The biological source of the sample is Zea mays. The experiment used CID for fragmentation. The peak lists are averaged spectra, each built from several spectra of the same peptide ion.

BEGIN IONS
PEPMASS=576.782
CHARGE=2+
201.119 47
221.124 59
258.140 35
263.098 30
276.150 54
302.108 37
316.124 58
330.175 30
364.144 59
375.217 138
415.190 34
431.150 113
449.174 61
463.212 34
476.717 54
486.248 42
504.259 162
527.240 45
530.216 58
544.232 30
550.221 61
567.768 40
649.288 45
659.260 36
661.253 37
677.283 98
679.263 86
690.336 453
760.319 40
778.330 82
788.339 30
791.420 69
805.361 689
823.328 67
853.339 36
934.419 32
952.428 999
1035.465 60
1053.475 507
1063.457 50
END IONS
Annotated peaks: b2 at 201.119, y2-H2O at 258.140, internal-FD at 263.098, y2 at 276.150, internal-DW at 302.108, internal-WE at 316.124, b3-H2O at 330.175, internal-TFD at 364.144, y3 at 375.217, internal-WEV at 415.190, internal-DWE at 431.150, internal-FDW at 449.174, b4 at 463.212, y7(2+) at 476.717, y4-H2O at 486.248, y4 at 504.259, y8(2+) at 527.240, internal-DWEV at 530.216, internal-WEVE at 544.232, internal-TFDW at 550.221, precursor-H2O(2+) at 567.768, b5 at 649.288, y5 at 690.336, b6-H2O at 760.319, b6 at 778.330, y6-NH3 at 788.339, y6 at 805.361, y7-H2O at 934.419, y7 at 952.428, y8-H2O at 1035.465, y8 at 1053.475
Best match: VTFDWEVEK
Conf.: 0.99
Close rivals: none in contention
PTMs: none
Monoisotopic mass: 1151.5499 Da
Explained intensity: 89%